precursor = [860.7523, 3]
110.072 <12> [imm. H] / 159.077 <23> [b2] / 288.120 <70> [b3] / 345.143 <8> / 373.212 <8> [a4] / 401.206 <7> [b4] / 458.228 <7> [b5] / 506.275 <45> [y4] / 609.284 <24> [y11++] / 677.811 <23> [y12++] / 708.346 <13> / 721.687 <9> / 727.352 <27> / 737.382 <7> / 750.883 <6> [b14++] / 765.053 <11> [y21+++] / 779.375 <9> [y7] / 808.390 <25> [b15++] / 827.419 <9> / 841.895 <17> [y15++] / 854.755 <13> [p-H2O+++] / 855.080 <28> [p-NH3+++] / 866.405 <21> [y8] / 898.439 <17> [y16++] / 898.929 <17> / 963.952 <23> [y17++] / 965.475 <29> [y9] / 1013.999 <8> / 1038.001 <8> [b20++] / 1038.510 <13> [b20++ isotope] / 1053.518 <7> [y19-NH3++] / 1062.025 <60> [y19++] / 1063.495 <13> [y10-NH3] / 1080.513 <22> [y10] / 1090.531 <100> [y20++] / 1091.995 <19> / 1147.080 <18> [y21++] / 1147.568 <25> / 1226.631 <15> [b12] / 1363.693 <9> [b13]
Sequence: TGEIGPVMLGRDHHDVSGTDSPFR [99%]
Modified residues: none; Elemental formula: C109H170N34O37S; Monoisotopic mass: 2579.2187 Da; Share of listed intensity explained: 83%; Bond coverage: 14 of 23; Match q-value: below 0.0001; Protein's organism: Acididesulfobacillus acetoxydans; Order not fixed by the main ion series: T1-G2, P6-V7, G10-D12, G18-D20, S21-R24

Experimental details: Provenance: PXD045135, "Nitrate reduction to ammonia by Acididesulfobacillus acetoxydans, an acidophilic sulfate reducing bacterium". Species of origin: Acididesulfobacillus acetoxydans. Sample details: strain: DSM 29876; material: cells; medium: anoxic basal medium with glycerol and yeast extract; time: mid-exponential phase; treatment: nitrate as electron acceptor (20 mM nitrate). Proteins were cut into peptides with trypsin. Data were collected with HCD fragmentation on Orbitrap Exploris 480.